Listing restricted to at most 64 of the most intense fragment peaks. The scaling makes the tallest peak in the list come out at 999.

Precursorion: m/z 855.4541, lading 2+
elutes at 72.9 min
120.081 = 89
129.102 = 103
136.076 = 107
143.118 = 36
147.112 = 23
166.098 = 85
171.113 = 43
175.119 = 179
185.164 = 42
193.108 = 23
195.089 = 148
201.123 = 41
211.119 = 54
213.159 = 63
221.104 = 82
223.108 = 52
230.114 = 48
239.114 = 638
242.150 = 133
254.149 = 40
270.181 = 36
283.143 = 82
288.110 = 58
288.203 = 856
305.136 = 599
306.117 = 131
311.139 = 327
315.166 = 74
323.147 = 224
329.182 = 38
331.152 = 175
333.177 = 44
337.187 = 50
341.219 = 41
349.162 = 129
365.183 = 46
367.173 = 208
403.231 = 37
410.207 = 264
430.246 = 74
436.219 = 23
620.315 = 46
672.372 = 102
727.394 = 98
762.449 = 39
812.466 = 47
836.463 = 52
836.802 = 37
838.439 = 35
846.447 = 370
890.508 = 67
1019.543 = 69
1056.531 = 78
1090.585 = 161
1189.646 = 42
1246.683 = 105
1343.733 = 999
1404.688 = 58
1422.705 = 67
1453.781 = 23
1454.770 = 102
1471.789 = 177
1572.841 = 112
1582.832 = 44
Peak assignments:
175.119: y1 +R
288.203: y2 +L
403.231: y3 +D
762.449: y6 +FLV
890.508: y7 +Q
1019.543: y8 +E
1090.585: y9 +A
1246.683: y11 +GV
1343.733: y12 +P
672.372: y12^2
1471.789: y13 +Q
1572.841: y14 +T
239.114: b2 +HT
367.173: b3 +Q
620.315: b6 +PGV
1422.705: b13
1453.781: y13-18
1454.770: y13-17
727.394: y13-18^2
221.104: b2-18
349.162: b3-18
1404.688: b13-18
211.119: a2
846.447: p-18^2
143.118: VA-28 internal
171.113: VA internal
185.164: LV-28 internal
213.159: LV internal
230.114: TQ internal
254.149: PGV internal
120.081: imm F
Ranking:
  HTQPGVAEQFLVDLR [99%]
PTMs: none; Formula: C76H120N22O23; Calculated monoisotopic mass: 1708.8897 Da; Precursor error: +2.3 ppm; Cleavages seen: 11 of 14; Organism: Myxococcus xanthus; Order taken from the database: G5-V6, F10-V12

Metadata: Sample origin: Myxococcus xanthus DK 1622. Experimental condition: strain: DK1622 derivative. Proteins were digested with trypsin. The measurements were made on Q Exactive.